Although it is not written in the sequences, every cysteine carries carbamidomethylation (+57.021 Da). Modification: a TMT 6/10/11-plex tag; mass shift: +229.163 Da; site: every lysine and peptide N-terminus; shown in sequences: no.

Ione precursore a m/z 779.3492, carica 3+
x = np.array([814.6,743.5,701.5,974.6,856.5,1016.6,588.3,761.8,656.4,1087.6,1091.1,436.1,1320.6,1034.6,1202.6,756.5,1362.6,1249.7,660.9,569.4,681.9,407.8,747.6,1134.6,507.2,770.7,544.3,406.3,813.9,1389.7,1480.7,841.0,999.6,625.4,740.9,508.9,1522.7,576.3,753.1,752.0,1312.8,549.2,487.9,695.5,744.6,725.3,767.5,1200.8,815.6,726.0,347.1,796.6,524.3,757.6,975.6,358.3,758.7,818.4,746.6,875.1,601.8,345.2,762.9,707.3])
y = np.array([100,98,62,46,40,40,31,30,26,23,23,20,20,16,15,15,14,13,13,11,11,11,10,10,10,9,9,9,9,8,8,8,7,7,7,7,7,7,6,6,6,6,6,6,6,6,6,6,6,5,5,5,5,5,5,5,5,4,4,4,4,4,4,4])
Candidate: DGGELLCCDACISSYHIH
Match probability: 0.99
Molecular formula: C94[13C]4H151N26[15N]O33S3; Error: +1.0 ppm; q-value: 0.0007; Observed mass: 2335.026 Da; Cleavage: one end was not made by the enzyme
Matched peaks:
m/z 345.2: b1+
m/z 406.3: y3+
m/z 508.9: y8++
m/z 544.3: y9++
m/z 569.4: y4+
m/z 588.3: b4+
m/z 625.4: b9++
m/z 656.4: y5+
m/z 660.9: b10++
m/z 681.9: y11++
m/z 701.5: b5+
m/z 740.9: b11++
m/z 743.5: y6+
m/z 744.6: y6+ M+1
m/z 753.1: y12-H2O++
m/z 761.8: y12++
m/z 796.6: b6-H2O+
m/z 814.6: b6+
m/z 815.6: b6+ M+1
m/z 818.4: y13++
m/z 841.0: b13++
m/z 856.5: y7+
m/z 875.1: y14++
m/z 974.6: b7+
m/z 975.6: b7+ M+1
m/z 1016.6: y8+
m/z 1034.6: b16++
m/z 1087.6: y9+
m/z 1091.1: b17++
m/z 1134.6: b8+
m/z 1202.6: y10+
m/z 1249.7: b9+
m/z 1320.6: b10+
m/z 1362.6: y11+
m/z 1480.7: b11+
m/z 1522.7: y12+

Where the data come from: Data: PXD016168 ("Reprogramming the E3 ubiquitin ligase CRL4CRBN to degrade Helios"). The sample under study is from Homo sapiens. Sample details: run type: fraction series; strain: Jurkat; material: cells; health: T-cell acute lymphoblastic leukemia cell line; time: 4 hours; tmt channels: vehicle (DMSO) x3, ALV1 1 µM, ALV2 1 µM; fraction: 13. Digestion was done with trypsin. How were the spectra acquired? On Orbitrap Fusion Lumos, using CID. The fragment scans are low resolution (about ±0.5 m/z).